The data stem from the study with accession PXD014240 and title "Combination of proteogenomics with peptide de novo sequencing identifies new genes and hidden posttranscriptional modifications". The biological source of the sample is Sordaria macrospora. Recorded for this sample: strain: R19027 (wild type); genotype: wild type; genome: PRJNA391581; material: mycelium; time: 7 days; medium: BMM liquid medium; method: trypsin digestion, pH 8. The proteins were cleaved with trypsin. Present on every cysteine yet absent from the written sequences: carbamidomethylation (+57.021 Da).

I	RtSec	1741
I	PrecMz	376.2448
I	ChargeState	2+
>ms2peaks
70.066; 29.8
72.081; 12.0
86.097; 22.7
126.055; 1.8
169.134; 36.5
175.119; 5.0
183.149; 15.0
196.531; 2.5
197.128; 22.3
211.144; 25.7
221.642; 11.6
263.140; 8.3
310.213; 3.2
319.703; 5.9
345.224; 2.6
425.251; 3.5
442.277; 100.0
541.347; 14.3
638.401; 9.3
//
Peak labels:
175.119 y1+
345.224 y3+
442.277 y4+
221.642 y4++
541.347 y5+
638.401 y6+
319.703 y6++
211.144 b2+
310.213 b3+
425.251 y4-NH3+
183.149 a2+
169.134 internal PV-CO
197.128 internal PV
70.066 Imm-P
72.081 Imm-V
86.097 Imm-L/I
Leading candidate: LPVPVAR
Certainty: 99%
Elemental formula: C35H62N10O8
Theoretical neutral mass: 750.4752 Da
Error: -0.2 ppm
Share of listed intensity explained: 96%
Bonds covered: 5 of 6
Protein: Geranylgeranyl transferase type-2 subunit alpha (SMACR_02326, A0A8S8ZYE0)
Position in protein: 196-202
Species: Sordaria macrospora
Neutral mass: 750.475 Da
Stretches of unproven order: V5-A6